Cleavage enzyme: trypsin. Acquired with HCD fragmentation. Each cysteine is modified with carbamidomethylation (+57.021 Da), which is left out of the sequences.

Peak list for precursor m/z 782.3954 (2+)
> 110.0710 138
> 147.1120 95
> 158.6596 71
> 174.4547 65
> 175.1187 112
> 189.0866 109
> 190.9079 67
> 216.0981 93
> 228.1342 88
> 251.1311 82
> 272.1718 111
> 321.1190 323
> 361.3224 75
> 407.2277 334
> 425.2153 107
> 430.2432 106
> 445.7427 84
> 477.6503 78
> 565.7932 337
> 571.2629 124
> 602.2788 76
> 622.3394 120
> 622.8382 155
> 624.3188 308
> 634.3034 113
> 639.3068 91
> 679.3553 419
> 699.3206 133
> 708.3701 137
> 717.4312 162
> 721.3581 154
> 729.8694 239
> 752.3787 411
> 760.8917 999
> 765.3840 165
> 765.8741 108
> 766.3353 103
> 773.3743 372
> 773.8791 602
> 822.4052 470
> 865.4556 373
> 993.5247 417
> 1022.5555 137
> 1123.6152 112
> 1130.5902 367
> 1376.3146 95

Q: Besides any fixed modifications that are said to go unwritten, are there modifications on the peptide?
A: Yes, namely carbamylation on the N-terminus.

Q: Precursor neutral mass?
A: Multiplying (m/z − 1.00728) by 2 gives a neutral mass of 1562.776 Da.

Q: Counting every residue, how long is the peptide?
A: Residues: 13.

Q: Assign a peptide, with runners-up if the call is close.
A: (+43.01)-YNLHQIQGHSAPR (99%)

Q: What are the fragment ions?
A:
y1+	175.1187
y2+	272.1718
y4+	430.2432
y6+	624.3188
y7+	752.3787
y8+	865.4556
y9+	993.5247
y10+	1130.5902
y10++	565.7932
y11++	622.3394
y12++	679.3553
b2+	321.1190
b4+	571.2629
b5+	699.3206
b10-H2O++	602.2788
precursor-H2O++	773.3743
precursor-NH3++	773.8791
int. NL	228.1342
immonium H	110.0710
y11++ isotope	622.8382

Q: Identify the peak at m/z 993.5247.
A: Ion: y9+. m/z: 993.5247. Corresponds to the last 9 residues (QIQGHSAPR), charge 1+.

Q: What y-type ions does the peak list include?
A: y1, y2, y4, y6, y7, y8, y9, y10, y11 and y12.

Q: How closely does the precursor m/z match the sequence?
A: Since the calculated m/z is 782.3924, the error works out to +3.9 ppm.